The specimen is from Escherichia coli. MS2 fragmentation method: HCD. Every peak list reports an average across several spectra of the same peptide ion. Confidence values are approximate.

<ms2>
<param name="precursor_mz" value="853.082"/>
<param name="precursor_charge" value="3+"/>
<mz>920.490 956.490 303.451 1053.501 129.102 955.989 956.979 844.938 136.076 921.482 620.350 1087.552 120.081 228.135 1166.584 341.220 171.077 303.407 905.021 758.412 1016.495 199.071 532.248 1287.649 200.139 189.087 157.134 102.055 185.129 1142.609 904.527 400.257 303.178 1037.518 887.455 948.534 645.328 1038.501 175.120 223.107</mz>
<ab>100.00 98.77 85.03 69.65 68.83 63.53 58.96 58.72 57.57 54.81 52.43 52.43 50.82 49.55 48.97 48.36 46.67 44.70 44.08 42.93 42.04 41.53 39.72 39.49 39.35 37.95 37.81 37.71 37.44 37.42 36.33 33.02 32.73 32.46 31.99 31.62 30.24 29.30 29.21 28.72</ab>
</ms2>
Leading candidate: RGAPQN[Deamidated]AEQM[Oxidation]GISLAEELLNN[Deamidated]GAR
How sure: 85%
Next best: anything else 15%
Calculated monoisotopic mass: 2556.2238 Da; Intensity explained: 26%; Bonds covered: 9 of 23; Stretches of unproven order: R1-I12, S13-L14, N20-N21, G22-A23
Identified fragments:
956.979 → b18^2
1087.552 → y10
341.220 → LLN internal
758.412 → y7
1016.495 → y9
532.248 → y5
1287.649 → y12
102.055 → imm E
303.178 → y3
887.455 → y8
645.328 → y6
175.120 → y1